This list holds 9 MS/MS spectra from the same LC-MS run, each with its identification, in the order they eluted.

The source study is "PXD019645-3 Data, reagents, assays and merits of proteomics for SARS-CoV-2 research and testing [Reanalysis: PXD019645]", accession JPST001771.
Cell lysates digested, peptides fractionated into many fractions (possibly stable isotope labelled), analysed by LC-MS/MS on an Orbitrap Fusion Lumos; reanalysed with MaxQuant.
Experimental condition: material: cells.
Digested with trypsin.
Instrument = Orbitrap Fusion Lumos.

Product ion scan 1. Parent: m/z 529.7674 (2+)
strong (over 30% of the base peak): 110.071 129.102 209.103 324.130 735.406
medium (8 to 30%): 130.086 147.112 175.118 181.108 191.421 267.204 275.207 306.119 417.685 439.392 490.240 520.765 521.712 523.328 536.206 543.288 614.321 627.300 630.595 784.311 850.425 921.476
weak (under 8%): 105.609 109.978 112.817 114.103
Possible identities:
#1 HADPDFTKK - 0.99
Modifications: none; Backbone bonds with an ion: 6 of 8; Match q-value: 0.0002
Assigned peaks: 110.071 immonium H; 129.102 y1-H2O; 130.086 y1-NH3; 147.112 y1; 181.108 a2; 209.103 b2; 275.207 y2; 306.119 b3-H2O; 324.130 b3; 520.765 precursor-H2O 2+; 523.328 y4; 536.206 b5; 735.406 y6; 784.311 b7; 850.425 y7; 921.476 y8

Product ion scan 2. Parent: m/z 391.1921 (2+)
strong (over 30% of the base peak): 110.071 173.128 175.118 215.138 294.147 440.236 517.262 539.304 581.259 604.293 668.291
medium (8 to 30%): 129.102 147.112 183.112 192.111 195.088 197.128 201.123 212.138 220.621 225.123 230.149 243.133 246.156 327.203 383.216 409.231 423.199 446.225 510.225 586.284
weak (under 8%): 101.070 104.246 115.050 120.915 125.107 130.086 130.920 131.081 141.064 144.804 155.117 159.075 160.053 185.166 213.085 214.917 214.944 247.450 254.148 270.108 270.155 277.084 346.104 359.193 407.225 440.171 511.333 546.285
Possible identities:
#1 LSASEM(ox)K - 0.99
Modifications: oxidation on M6; Backbone bonds with an ion: 6 of 6; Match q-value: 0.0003
Assigned peaks: 129.102 y1-H2O; 130.086 y1-NH3; 147.112 y1; 173.128 a2; 183.112 b2-H2O; 201.123 b2; 230.149 y2-CH4SO; 254.148 b3-H2O; 294.147 y2; 359.193 b4; 446.225 y4-CH4SO; 510.225 y4; 517.262 y5-CH4SO; 581.259 y5; 604.293 y6-CH4SO; 668.291 y6

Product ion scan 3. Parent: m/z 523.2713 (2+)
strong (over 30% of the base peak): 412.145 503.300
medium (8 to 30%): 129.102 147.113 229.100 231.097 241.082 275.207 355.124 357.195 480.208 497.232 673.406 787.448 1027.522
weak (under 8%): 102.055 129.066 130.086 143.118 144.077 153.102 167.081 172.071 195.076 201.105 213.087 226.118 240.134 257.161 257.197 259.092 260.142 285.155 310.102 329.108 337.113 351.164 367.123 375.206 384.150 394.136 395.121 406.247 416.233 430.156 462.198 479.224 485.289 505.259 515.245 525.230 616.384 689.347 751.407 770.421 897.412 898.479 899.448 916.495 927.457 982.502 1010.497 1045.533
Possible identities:
#1 EENGIPMKK - 0.99
Modifications: none; Backbone bonds with an ion: 8 of 8; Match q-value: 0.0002
Assigned peaks: 102.055 a1; 129.102 y1-H2O; 130.086 y1-NH3; 144.077 int. NG-CO; 147.113 y1; 172.071 int. NG; 201.105 int. PM-CO; 229.100 int. PM; 231.097 a2; 241.082 b2-H2O; 257.197 y2-H2O; 259.092 b2; 260.142 int. MK; 275.207 y2; 285.155 int. NGI; 355.124 b3-H2O; 357.195 int. PMK; 406.247 y3; 412.145 b4-H2O; 430.156 b4; 485.289 y4-H2O; 503.300 y4; 525.230 b5-H2O; 616.384 y5; 673.406 y6; 770.421 y7-NH3; 787.448 y7; 898.479 y8-H2O; 916.495 y8; 1045.533 precursor

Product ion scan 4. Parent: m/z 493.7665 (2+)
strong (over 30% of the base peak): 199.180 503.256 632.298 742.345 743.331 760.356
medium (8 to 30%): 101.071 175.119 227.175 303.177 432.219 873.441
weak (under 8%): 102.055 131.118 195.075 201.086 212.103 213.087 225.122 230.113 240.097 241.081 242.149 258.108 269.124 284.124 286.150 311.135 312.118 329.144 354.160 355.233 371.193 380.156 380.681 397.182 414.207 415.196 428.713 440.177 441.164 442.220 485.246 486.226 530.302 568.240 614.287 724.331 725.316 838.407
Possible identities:
#1 LLQEAEQR - 0.99
Modifications: none; Backbone bonds with an ion: 7 of 7; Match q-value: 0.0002
Assigned peaks: 101.071 immonium Q; 102.055 immonium E; 175.119 y1; 199.180 a2; 201.086 int. EA; 227.175 b2; 230.113 int. QE-CO; 240.097 int. QE-H2O; 242.149 int. LQ; 258.108 int. QE; 286.150 y2-NH3; 303.177 y2; 311.135 int. QEA-H2O; 329.144 int. QEA; 355.233 b3; 371.193 int. LQE; 380.681 y6 2+; 414.207 y3-H2O; 415.196 y3-NH3; 428.713 y7-NH3 2+; 432.219 y3; 485.246 y4-H2O; 486.226 y4-NH3; 503.256 y4; 614.287 y5-H2O; 632.298 y5; 742.345 y6-H2O; 743.331 y6-NH3; 760.356 y6; 873.441 y7

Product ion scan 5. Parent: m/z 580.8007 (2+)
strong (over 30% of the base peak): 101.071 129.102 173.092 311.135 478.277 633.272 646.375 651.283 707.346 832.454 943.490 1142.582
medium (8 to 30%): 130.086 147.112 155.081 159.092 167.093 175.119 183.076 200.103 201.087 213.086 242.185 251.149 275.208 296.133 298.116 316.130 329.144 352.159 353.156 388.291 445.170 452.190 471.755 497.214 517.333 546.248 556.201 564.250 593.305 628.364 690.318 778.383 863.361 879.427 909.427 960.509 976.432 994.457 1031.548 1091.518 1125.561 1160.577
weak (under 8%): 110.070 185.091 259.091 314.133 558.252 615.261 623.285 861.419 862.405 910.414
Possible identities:
#1 EAQWEELKK - 0.99
Modifications: none; Backbone bonds with an ion: 8 of 8; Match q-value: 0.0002
Assigned peaks: 101.071 immonium Q; 129.102 y1-H2O; 130.086 y1-NH3; 147.112 y1; 159.092 immonium W; 173.092 a2; 183.076 b2-H2O; 201.087 b2; 275.208 y2; 311.135 b3-H2O; 329.144 b3; 388.291 y3; 445.170 int. WEE; 471.755 y7-H2O 2+; 497.214 b4-H2O; 517.333 y4; 558.252 int. WEEL; 628.364 y5-H2O; 646.375 y5; 832.454 y6; 943.490 y7-NH3; 960.509 y7; 1031.548 y8

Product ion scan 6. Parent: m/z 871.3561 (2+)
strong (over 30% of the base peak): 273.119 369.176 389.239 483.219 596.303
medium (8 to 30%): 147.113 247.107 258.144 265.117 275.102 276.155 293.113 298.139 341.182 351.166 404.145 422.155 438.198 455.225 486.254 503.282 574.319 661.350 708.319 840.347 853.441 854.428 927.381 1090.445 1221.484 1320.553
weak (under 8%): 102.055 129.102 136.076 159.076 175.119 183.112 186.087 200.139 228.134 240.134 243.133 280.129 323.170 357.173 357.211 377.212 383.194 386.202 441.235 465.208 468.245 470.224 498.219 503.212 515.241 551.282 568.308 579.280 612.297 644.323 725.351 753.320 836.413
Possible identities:
#1 EYEVMYSSSC(cam)ETTR - 0.99
Modifications: carbamidomethylation on C10; Backbone bonds with an ion: 9 of 13; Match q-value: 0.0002
Assigned peaks: 102.055 a1; 136.076 immonium Y; 175.119 y1; 265.117 a2; 275.102 b2-H2O; 293.113 b2; 377.212 y3; 404.145 b3-H2O; 422.155 b3; 503.212 b4-H2O; 753.320 y6; 840.347 y7; 927.381 y8; 1090.445 y9; 1221.484 y10; 1320.553 y11

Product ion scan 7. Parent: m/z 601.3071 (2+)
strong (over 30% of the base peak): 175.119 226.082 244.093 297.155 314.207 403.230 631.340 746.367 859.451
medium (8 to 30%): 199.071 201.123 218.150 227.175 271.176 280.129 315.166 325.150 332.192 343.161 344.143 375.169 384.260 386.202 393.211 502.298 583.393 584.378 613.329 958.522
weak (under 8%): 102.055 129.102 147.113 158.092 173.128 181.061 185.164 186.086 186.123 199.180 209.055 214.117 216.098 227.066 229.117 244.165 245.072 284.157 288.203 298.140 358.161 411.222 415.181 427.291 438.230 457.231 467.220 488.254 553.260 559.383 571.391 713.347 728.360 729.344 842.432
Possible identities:
#1 ENVLDEVANAK - 0.99
Modifications: none; Backbone bonds with an ion: 9 of 10; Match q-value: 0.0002
Assigned peaks: 102.055 a1; 129.102 y1-H2O; 147.113 y1; 158.092 int. AN-CO; 186.086 int. AN; 186.123 int. NV-CO; 201.123 y2-NH3; 214.117 int. NV; 216.098 a2; 218.150 y2; 226.082 b2-H2O; 227.066 b2-NH3; 229.117 int. LD; 244.093 b2; 315.166 a3; 325.150 b3-H2O; 332.192 y3; 343.161 b3; 344.143 int. DEV; 358.161 int. LDE; 386.202 y4-NH3; 403.230 y4; 415.181 int. DEVA; 438.230 b4-H2O; 457.231 int. VLDE; 502.298 y5; 553.260 b5-H2O; 613.329 y6-H2O; 631.340 y6; 728.360 y7-H2O; 729.344 y7-NH3; 746.367 y7; 842.432 y8-NH3; 859.451 y8; 958.522 y9

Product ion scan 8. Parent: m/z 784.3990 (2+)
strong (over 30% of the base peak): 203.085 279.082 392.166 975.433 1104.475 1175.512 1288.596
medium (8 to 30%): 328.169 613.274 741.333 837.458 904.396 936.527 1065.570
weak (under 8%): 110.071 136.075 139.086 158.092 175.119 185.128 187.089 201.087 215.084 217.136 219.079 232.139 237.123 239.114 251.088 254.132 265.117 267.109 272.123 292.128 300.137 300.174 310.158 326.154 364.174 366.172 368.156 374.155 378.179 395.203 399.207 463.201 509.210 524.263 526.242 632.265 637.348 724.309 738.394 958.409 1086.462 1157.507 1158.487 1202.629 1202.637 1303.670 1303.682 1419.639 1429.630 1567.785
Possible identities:
#1 TYTHEVVTLWYR - 0.90
Modifications: none; Backbone bonds with an ion: 9 of 11; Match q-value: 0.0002
Assigned peaks: 110.071 immonium H; 136.075 immonium Y; 158.092 y1-NH3; 175.119 y1; 237.123 a2; 265.117 b2; 366.172 b3; 524.263 y3; 632.265 b5; 637.348 y4; 738.394 y5; 837.458 y6; 936.527 y7; 1065.570 y8; 1202.629 y9; 1303.682 y10; 1567.785 precursor
Further peaks fit a co-eluting peptide: M(ox)MIAEAYQSMYGR (2+), giving 232.139 y2; 279.082 b2; 392.166 b3; 395.203 y3; 463.201 b4; 526.242 y4; 613.274 y5; 741.333 y6; 904.396 y7; 975.433 y8; 1104.475 y9; 1175.512 y10; 1288.596 y11; 1419.639 y12

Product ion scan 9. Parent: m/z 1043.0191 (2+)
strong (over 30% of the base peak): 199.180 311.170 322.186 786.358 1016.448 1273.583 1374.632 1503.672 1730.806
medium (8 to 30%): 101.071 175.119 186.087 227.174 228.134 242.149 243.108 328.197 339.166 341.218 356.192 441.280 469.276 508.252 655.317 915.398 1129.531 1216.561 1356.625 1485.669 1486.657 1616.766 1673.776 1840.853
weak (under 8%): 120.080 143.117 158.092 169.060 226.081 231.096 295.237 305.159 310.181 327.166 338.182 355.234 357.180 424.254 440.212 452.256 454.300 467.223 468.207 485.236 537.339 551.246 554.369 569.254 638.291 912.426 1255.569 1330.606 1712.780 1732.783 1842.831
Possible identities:
#1 LLQGGIETGSITEMFGEFR - 0.99
Modifications: none; Backbone bonds with an ion: 16 of 18; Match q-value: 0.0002
Assigned peaks: 101.071 immonium Q; 120.080 immonium F; 158.092 y1-NH3; 175.119 y1; 186.087 int. QG; 199.180 a2; 227.174 b2; 228.134 int. GGI; 231.096 int. ET; 242.149 int. LQ; 243.108 int. QGG; 305.159 y2-NH3; 322.186 y2; 355.234 b3; 356.192 int. LQGG; 441.280 a5; 469.276 b5; 508.252 y4; 638.291 y5-NH3; 655.317 y5; 786.358 y6; 915.398 y7; 1016.448 y8; 1129.531 y9; 1216.561 y10; 1255.569 y11-H2O; 1273.583 y11; 1356.625 y12-H2O; 1374.632 y12; 1485.669 y13-H2O; 1486.657 y13-NH3; 1503.672 y13; 1616.766 y14; 1673.776 y15; 1712.780 y16-H2O; 1730.806 y16; 1840.853 y17-H2O